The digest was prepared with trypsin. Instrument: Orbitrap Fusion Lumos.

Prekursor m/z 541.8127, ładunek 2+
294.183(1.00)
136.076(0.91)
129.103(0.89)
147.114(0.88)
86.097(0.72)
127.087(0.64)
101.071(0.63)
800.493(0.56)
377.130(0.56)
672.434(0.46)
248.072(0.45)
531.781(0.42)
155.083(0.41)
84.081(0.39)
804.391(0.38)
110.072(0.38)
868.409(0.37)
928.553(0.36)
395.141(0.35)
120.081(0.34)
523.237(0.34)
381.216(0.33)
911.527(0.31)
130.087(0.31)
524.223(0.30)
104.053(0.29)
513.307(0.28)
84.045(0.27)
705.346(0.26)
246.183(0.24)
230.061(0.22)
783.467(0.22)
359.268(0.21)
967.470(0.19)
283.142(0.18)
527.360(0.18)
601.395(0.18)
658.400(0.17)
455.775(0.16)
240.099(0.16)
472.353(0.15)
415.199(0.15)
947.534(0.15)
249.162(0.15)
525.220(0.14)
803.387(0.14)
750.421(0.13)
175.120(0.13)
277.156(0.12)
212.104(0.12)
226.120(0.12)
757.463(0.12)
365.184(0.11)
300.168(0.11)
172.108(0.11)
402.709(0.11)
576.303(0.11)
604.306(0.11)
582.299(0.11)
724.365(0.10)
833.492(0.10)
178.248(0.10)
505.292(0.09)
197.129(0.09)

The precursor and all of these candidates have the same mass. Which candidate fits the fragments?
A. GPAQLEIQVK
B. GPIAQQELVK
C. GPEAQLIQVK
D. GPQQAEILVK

D: GPQQAEILVK. Matched ions (b and y): 6 for A, 7 for B, 5 for C and 12 for D.

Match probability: 0.99
Peak labels: 84.045 (imm E-H2O); 84.081 (imm K-NH3); 86.097 (imm L/I); 101.071 (imm Q); 127.087 (a(2)); 129.103 (y(1)-H2O); 130.087 (y(1)-NH3); 147.114 (y(1)); 155.083 (b(2)); 246.183 (y(2)); 283.142 (b(3)); 359.268 (y(3)); 455.775 (y(8)-H2O^2+); 472.353 (y(4)); 513.307 (y(9)^2+); 601.395 (y(5)); 672.434 (y(6)); 724.365 (b(7)); 783.467 (y(7)-NH3); 800.493 (y(7)); 911.527 (y(8)-NH3); 928.553 (y(8))